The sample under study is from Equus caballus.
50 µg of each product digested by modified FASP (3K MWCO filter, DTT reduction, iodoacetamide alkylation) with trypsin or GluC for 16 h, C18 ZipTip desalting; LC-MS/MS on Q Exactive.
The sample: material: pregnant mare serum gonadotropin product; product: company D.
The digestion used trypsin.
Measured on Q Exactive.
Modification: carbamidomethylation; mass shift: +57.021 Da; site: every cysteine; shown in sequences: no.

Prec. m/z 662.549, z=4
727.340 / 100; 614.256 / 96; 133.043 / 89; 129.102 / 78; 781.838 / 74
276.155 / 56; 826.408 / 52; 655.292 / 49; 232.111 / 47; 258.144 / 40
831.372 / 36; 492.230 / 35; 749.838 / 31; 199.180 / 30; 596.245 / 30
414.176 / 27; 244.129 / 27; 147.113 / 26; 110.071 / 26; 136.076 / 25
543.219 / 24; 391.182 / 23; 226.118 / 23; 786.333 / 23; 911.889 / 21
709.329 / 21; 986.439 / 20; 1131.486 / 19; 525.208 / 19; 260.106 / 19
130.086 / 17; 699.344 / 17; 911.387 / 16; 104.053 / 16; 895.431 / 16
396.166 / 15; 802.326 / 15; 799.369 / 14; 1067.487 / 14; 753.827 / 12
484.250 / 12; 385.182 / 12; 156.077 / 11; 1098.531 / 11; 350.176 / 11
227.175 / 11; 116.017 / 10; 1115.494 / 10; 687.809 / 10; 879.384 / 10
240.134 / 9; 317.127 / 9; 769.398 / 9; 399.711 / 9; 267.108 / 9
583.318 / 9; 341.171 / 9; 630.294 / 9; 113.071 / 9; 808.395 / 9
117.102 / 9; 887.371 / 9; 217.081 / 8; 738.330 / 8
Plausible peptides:
1. EFHEAIVCVGMDKSEIM(ox)YTDEK: confident
Calculated mass: 2646.1652 Da
Share of listed intensity explained: 83%
Bond coverage: 16 of 21
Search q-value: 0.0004
Protein: Lipocalin/cytosolic fatty-acid binding domain-containing protein (LOC100050100, A0A9L0RPN5)
Taxon: Equus caballus
Residues the ladder does not order: E1-H3, G10-M11, S14-I16
Peak assignments: y1 = 147.113, y2 = 276.155, y3 = 391.182, y4 = 492.230, y5 = 655.292, y6 = 802.326, y9 = 1131.486, y10(2+) = 630.294, y11(2+) = 687.809, y13(2+) = 781.838, y14(2+) = 831.372, y15(2+) = 911.387, b3 = 414.176, b4 = 543.219, b5 = 614.256, b6 = 727.340, b7 = 826.408, b8 = 986.439, y1-18 = 129.102, y1-17 = 130.086, y2-18 = 258.144, y6-64 = 738.330, y14-64(2+) = 799.369, y15-64(2+) = 879.384, b3-18 = 396.166, b4-18 = 525.208, b5-18 = 596.245, b6-18 = 709.329, b7-18 = 808.395, b9-18 = 1067.487, b13-18(2+) = 749.838, a6 = 699.344, SE internal = 217.081, VC-28 internal = 232.111, DK internal = 244.129, VC internal = 260.106, HE internal = 267.108, CVG internal = 317.127, immonium M = 104.053, immonium H = 110.071, immonium C(cam) = 133.043, immonium Y = 136.076, y15(2+)+i = 911.889